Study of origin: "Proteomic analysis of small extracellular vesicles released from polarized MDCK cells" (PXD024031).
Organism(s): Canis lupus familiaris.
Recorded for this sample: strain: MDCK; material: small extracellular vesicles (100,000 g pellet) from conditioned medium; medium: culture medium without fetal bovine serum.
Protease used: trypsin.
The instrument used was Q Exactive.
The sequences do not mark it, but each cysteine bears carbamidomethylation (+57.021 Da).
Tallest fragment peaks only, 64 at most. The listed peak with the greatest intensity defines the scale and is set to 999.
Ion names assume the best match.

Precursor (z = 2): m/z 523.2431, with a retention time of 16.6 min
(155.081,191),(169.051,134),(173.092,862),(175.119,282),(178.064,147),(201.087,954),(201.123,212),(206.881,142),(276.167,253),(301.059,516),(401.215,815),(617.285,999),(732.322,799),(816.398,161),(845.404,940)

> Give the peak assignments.
175.119 is y(1); 401.215 is y(3); 617.285 is y(5); 732.322 is y(6); 845.404 is y(7); 201.087 is b(2); 173.092 is a(2)

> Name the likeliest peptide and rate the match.
AELDSEPER
Conf.: 0.99